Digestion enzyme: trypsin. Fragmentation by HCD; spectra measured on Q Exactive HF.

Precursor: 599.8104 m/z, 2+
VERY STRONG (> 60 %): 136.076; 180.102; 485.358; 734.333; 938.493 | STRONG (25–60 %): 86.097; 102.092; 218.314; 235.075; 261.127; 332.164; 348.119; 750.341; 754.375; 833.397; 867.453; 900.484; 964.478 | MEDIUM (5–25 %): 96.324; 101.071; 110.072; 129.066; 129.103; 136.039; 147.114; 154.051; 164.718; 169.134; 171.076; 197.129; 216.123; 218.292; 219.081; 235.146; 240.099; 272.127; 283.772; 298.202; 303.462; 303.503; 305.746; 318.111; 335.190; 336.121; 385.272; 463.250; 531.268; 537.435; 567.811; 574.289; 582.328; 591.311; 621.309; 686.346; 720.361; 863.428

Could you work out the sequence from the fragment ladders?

The precursor ion (m/z 599.8104, charge 2+) has a neutral mass of 1197.606 Da.

For the y series, read from the C-terminus and start from water plus a proton (19.018):
y1 147.114: +128.096 = K
y3 335.190: +188.076 = maybe G + M, or S + T; order not shown
y4 463.250: +128.060 = Q
y5 591.311: +128.061 = Q
y6 754.375: +163.064 = Y
y7 867.453: +113.078 = L/I
y8 938.493: +71.040 = A
Last y ion to MH+: 260.12 = maybe L/I + M(+15.99), or P + Y; order not shown

The b series is read from the N-terminus and starts from a proton (1.007):
b2 261.127: +260.120 = maybe L/I + M(+15.99), or P + Y; order not shown
b3 332.164: +71.037 = A

These steps get as far as [260.120]ALYQQ[188.076]K, leaving the gaps open. Leu and Ile weigh the same, so both are written L.

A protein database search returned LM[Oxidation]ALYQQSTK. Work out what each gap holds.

LM[Oxidation] weighs 260.119, for the gap of 260.120.
ST weighs 188.080, for the gap of 188.076.
The peptide's calculated mass is 1197.606 Da.

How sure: 99%
Interpreted peaks:
y8 938.493
imm Y 136.076
imm L/I 86.097
y6 754.375
b2 261.127
b3 332.164
y7 867.453
b2-CH4SO 197.129
y1 147.114
y3 335.190
p-CH4SO(2+) 567.811
y5-NH3 574.289
y1-H2O 129.103
y4 463.250
y5 591.311
imm Q 101.071